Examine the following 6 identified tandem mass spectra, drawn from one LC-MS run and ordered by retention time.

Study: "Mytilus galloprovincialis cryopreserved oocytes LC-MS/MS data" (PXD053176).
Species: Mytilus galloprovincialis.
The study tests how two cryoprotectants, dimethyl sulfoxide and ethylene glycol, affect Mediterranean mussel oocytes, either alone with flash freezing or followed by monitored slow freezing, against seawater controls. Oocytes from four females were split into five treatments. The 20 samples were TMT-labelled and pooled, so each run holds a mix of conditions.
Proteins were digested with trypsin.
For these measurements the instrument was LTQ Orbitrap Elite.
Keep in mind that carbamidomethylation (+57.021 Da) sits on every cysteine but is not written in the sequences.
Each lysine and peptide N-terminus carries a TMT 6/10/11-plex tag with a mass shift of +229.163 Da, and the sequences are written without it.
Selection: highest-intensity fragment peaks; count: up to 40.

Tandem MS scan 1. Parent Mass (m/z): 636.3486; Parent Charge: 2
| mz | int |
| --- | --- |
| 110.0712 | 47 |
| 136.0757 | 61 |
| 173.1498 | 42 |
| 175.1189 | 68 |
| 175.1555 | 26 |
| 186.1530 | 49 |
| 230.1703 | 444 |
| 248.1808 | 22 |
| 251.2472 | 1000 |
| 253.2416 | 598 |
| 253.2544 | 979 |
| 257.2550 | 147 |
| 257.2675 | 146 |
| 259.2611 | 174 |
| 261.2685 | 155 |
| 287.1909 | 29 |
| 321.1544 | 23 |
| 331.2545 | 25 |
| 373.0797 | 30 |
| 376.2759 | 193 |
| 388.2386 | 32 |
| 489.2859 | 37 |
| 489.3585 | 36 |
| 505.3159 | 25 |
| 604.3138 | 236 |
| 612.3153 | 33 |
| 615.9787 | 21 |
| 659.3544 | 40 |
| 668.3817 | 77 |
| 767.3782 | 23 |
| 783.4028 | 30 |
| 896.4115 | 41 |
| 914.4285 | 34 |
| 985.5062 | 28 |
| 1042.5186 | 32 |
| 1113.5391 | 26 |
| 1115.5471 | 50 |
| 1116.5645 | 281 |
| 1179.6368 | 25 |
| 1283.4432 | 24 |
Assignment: GTTDYEK (99%)
Residues whose order the peaks leave open: none
Fragment ions: 136.0757 Imm-Y, 230.1703 tag ion, 287.1909 b1, 376.2759 y1, 388.2386 b2, 489.2859 b3, 505.3159 y2, 604.3138 b4, 668.3817 y3, 767.3782 b5, 783.4028 y4, 896.4115 b6, 985.5062 y6

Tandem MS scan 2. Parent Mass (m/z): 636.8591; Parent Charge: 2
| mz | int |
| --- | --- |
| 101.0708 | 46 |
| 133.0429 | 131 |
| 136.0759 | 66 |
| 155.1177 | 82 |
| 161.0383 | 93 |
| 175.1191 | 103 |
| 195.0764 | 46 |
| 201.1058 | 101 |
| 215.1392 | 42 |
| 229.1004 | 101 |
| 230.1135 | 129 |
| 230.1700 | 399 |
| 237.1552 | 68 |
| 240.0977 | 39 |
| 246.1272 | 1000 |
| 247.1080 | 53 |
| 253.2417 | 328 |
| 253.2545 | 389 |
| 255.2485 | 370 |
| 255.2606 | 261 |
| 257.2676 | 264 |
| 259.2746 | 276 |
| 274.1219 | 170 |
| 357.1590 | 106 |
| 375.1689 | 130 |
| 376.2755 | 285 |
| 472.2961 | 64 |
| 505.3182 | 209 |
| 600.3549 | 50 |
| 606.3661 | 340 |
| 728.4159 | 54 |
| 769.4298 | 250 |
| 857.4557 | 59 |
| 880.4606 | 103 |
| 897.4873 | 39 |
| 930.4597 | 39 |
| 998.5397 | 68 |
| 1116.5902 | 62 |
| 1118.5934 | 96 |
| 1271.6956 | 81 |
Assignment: LEQQELQR (90%)
Residues whose order the peaks leave open: L6-Q7
Fragment ions: 101.0708 Imm-Q, 175.1191 y1, 230.1700 tag ion, 472.2961 b2, 600.3549 b3, 728.4159 b4, 857.4557 b5, 930.4597 y7

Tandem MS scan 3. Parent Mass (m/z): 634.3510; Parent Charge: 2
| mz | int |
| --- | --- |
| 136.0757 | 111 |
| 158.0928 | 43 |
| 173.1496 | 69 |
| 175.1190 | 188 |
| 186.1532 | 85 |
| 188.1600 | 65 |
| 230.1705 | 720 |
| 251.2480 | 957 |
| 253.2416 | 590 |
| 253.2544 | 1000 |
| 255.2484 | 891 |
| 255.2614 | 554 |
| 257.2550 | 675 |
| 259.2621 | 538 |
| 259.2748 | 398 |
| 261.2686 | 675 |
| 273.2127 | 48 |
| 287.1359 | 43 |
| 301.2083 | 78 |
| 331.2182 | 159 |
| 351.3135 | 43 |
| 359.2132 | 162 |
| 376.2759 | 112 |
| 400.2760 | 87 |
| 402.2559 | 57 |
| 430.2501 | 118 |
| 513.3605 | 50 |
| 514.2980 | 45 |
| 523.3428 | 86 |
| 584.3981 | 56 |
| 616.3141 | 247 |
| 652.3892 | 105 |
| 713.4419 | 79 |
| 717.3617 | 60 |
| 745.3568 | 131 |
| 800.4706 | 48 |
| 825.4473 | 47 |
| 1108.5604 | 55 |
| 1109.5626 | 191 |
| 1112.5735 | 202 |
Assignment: EAADEFK (90%)
Residues whose order the peaks leave open: A3-D4
Fragment ions: 230.1705 tag ion, 331.2182 a1, 359.2132 b1, 376.2759 y1, 402.2559 a2, 430.2501 b2, 523.3428 y2, 616.3141 b4, 652.3892 y3, 717.3617 a5, 745.3568 b5

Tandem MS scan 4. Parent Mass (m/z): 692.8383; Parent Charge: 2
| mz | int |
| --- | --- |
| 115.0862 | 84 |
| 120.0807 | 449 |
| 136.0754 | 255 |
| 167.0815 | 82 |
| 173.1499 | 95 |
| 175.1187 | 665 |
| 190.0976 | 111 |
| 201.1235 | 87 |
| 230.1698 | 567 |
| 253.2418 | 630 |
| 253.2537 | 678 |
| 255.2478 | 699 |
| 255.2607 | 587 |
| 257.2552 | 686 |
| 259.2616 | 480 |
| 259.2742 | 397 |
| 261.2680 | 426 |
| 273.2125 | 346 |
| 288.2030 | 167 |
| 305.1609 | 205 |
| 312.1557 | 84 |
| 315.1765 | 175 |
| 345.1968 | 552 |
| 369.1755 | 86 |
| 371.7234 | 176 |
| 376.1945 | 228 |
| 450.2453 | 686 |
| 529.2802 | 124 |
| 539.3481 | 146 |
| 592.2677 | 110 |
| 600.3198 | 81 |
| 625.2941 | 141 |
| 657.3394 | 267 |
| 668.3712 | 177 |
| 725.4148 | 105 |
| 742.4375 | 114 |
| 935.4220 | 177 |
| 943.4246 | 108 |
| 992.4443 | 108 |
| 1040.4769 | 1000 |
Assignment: DPSAGYDGAFR (99%)
Residues whose order the peaks leave open: Y6-D7, A9-F10
Fragment ions: 120.0807 Imm-F, 136.0754 Imm-Y, 175.1187 y1, 230.1698 tag ion, 305.1609 y2-NH3, 345.1968 b1, 376.1945 y3-NH3, 450.2453 y4, 529.2802 b3, 600.3198 b4, 657.3394 b5, 935.4220 b7, 943.4246 y9, 992.4443 b8, 1040.4769 y10

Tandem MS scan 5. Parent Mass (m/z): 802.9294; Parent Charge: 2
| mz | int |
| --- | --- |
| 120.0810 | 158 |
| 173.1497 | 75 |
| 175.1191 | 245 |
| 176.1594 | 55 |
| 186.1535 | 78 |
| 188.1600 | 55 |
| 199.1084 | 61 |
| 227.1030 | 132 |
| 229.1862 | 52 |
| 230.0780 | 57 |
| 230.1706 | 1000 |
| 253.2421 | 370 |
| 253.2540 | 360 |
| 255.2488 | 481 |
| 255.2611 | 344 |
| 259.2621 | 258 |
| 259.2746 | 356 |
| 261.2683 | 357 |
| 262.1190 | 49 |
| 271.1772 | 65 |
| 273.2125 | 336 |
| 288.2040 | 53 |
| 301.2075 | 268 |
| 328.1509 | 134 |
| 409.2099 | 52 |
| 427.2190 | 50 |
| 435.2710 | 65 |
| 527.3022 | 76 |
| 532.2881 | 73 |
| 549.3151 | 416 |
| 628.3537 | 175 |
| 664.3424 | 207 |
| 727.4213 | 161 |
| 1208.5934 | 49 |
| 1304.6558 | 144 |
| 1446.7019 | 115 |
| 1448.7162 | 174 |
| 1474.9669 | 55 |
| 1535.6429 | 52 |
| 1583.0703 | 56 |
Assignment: APETVVDDNFIR (99%)
Residues whose order the peaks leave open: P2-E3, V6-D7
Fragment ions: 120.0810 Imm-F, 175.1191 y1, 230.1706 tag ion, 271.1772 y2-NH3, 273.2125 a1, 288.2040 y2, 301.2075 b1, 328.1509 int. PET, 427.2190 int. PETV, 435.2710 y3, 527.3022 b3, 532.2881 y4-NH3, 549.3151 y4, 628.3537 b4, 664.3424 y5, 727.4213 b5, 1304.6558 y11

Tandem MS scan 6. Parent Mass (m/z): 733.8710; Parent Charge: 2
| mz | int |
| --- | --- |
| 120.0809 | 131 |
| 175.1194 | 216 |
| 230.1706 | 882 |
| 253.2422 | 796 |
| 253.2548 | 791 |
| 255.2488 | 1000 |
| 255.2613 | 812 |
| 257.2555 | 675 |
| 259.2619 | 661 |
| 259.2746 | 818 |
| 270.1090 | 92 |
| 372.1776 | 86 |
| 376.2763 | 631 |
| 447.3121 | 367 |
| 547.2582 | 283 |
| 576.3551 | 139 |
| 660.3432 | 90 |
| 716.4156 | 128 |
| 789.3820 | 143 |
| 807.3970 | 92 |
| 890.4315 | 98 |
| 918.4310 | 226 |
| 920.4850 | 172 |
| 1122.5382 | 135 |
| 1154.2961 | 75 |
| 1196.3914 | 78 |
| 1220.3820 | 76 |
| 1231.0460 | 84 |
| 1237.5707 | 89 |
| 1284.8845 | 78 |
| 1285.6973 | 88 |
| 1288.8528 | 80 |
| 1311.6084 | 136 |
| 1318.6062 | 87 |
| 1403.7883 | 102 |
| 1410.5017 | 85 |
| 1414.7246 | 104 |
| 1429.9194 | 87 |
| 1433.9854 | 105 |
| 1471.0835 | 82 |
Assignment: DSDIEELFNR (90%)
Residues whose order the peaks leave open: S2-D3, L7-N9
Fragment ions: 120.0809 Imm-F, 175.1194 y1, 230.1706 tag ion, 547.2582 b3, 660.3432 b4, 789.3820 b5, 807.3970 y6, 890.4315 a6, 918.4310 b6, 920.4850 y7, 1122.5382 y9